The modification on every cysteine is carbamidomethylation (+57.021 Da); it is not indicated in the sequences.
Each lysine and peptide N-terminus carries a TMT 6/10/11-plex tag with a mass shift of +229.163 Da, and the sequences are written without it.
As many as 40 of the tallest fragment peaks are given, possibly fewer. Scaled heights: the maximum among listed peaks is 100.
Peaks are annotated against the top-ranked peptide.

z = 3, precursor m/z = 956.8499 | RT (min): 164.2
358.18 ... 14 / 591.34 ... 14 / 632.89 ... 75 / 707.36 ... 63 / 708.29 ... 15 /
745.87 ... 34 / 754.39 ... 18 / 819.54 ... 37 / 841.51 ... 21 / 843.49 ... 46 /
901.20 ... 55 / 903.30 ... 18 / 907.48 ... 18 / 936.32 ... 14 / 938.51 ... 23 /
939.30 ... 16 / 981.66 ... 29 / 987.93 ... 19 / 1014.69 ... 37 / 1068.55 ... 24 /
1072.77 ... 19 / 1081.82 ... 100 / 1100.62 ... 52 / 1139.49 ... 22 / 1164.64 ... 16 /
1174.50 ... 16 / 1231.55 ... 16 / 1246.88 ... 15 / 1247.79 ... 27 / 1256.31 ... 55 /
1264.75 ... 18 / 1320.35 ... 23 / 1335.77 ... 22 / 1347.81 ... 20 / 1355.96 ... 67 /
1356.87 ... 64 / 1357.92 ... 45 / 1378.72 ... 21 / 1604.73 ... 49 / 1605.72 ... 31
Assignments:
y3 +TNK: 591.34
y4 +Y: 754.39
y5 +S: 841.51
y7 +LN: 1068.55
y8 +Y: 1231.55
y9 +F: 1378.72
y11 +PE: 1604.73
y12 2+ +K: 981.66
y14 2+ +TV: 1081.82
y16 2+ +AD: 1174.50
y17 2+ +Y: 1256.31
b1 +Q: 358.18
b4 +YAD: 707.36
b6 +TV: 907.48
b7 +K: 1264.75
b7 2+: 632.89
b9 2+ +PE: 745.87
b10 2+ +F: 819.54
b11 2+ +Y: 901.20
b13 2+ +LN: 1014.69
y6-NH3: 938.51
y14-H2O 2+: 1072.77
b15 2+ or y15 2+: 1139.49
b4 isotope: 708.29
y11 isotope: 1605.72
Assignment: QYADTVKPEFYLNSYTNK
ID confidence: near certain, 99%
Modified residues: only the fixed ones
Molecular formula: C124[13C]12H205N26[15N]3O38
Precursor mass error: -1.2 ppm
Bond coverage: 11 of 17
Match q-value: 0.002
Species: Mus musculus
Cleavage: one end was not made by the enzyme
Stretches of unproven order: A3-D4, T5-V6, P8-E9, L12-N13, T16-K18

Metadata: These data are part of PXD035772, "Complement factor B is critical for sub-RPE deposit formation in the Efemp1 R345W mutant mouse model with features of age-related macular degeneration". The material is from Mus musculus. The sample was digested using trypsin. Spectra from Orbitrap Fusion Lumos, fragmentation method CID. The fragment scans are low resolution (about ±0.5 m/z).